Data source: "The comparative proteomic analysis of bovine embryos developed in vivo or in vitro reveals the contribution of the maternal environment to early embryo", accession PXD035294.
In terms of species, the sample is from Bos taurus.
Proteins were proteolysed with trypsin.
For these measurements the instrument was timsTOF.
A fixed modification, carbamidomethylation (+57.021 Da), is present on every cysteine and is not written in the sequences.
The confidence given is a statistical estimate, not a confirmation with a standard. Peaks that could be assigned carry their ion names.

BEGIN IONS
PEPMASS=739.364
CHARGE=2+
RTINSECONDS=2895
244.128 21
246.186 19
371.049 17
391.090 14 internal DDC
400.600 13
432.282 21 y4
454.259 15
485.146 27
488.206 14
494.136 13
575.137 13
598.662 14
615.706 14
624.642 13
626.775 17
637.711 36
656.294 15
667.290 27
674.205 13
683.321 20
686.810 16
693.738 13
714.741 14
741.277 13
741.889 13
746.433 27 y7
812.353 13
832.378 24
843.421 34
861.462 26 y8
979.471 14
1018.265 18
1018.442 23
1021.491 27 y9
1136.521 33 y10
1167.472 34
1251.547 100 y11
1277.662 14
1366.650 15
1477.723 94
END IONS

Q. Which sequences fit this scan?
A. ILDDCDSNLSVVK, 0.99